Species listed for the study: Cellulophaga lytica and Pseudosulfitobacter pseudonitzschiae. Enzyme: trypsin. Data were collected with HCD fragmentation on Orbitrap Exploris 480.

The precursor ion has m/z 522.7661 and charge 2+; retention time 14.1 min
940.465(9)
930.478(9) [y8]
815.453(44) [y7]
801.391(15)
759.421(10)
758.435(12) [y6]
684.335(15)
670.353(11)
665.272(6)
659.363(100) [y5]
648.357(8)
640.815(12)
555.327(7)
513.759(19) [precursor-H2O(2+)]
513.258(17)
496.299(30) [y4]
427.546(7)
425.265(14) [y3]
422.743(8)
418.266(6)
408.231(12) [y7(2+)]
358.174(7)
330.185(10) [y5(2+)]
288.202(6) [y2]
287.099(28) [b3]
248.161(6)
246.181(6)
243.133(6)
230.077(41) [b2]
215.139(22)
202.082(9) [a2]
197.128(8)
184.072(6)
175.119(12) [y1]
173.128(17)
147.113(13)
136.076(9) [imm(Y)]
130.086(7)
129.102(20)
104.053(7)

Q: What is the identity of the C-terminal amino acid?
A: That is arginine (R).

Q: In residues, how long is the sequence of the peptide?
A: Peptide length = 9 residues.

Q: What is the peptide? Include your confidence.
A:
  NDGVYAHIR, probability 0.99
Probable co-eluting peptide: ELMDHGITK/2 at m/z 522.26, with 147.113 -> y1; 243.133 -> b2; 248.161 -> y2; 418.266 -> y4; 555.327 -> y5; 670.353 -> y6; 801.391 -> y7